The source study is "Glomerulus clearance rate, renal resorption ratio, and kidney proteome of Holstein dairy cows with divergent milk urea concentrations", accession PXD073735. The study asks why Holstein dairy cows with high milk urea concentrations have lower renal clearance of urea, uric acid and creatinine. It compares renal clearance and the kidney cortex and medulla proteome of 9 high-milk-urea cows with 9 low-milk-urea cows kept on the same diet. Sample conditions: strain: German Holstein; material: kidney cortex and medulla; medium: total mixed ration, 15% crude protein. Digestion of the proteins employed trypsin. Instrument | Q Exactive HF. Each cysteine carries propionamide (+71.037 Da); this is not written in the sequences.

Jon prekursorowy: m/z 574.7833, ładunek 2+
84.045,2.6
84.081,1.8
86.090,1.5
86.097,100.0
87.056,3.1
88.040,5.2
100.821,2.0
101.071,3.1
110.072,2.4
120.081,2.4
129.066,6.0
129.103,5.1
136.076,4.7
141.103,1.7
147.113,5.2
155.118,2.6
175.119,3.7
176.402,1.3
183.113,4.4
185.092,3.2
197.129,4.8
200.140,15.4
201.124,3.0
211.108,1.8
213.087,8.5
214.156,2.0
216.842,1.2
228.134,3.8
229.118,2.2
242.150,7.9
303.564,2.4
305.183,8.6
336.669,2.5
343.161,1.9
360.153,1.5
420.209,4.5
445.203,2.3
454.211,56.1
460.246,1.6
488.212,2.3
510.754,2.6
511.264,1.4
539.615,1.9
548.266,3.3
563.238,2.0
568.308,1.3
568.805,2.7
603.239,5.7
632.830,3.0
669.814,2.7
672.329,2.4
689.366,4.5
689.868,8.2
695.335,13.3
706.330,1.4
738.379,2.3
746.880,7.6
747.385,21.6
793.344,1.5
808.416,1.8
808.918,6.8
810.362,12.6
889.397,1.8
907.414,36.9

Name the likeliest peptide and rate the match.
GALPDFQDGTK
Certainty: almost certain, 99%

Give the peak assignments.
imm Q-NH3 = 84.045 | imm K-NH3 = 84.081 | imm L/I = 86.097 | imm D = 88.040 | a2 = 101.071 | imm F = 120.081 | b2 = 129.066 | y1-H2O = 129.103 | y1 = 147.113 | int PD-CO = 185.092 | int PD = 213.087 | a3 = 214.156 | b3 = 242.150 | y3 = 305.183 | int PDF = 360.153 | y4 = 420.209 | y8-H2O²⁺ = 445.203 | y8²⁺ = 454.211 | int PDFQ = 488.212 | y9²⁺ = 510.754 | y5 = 548.266 | int PDFQD = 603.239 | y6 = 695.335 | y7-NH3 = 793.344 | y7 = 810.362 | y8-H2O = 889.397 | y8 = 907.414